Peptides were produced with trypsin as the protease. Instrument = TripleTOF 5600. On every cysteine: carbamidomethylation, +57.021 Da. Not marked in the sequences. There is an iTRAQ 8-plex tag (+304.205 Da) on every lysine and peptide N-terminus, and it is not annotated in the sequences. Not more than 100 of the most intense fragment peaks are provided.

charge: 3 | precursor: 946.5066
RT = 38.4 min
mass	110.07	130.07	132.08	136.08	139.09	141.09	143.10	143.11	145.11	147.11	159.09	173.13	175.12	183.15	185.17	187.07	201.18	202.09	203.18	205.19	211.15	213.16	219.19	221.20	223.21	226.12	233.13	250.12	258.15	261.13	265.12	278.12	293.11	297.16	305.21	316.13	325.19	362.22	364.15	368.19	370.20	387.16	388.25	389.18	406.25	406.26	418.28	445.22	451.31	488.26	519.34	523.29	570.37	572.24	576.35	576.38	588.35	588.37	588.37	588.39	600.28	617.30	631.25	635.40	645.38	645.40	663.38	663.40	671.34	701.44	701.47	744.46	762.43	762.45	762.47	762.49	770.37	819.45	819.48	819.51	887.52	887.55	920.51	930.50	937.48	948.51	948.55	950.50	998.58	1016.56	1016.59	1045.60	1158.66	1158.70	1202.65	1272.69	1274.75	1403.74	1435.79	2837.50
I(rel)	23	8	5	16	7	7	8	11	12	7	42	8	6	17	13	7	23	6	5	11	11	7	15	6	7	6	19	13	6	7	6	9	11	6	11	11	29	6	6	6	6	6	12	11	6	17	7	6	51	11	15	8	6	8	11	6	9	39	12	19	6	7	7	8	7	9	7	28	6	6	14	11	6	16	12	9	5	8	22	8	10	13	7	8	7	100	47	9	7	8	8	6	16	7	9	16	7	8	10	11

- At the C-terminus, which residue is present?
  Lysine (K)

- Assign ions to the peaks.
  y(1) at 451.31, y(2) at 588.37, y(3) at 701.47, y(4) at 887.55, y(5) at 1016.59, y(6) at 1202.65, b(1) at 406.26, b(2) at 519.34, b(4) at 663.40, b(5) at 762.47, b(6) at 819.48, b(8) at 1045.60, b(9) at 1158.66, b(10) at 1272.69, b(11) at 1435.79, y(5)-H2O at 998.58, b(4)-H2O at 645.40, b(5)-H2O at 744.46, precursor at 2837.50, internal-YEA at 364.15, internal-PINYE at 617.30, imm. H at 110.07, imm. Y at 136.08, imm. W at 159.09

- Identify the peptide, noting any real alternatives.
    TLGSVGEPINYEAWEWLHK - very high

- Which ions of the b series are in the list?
  b1, b2, b4, b5, b6, b8, b9, b10 and b11.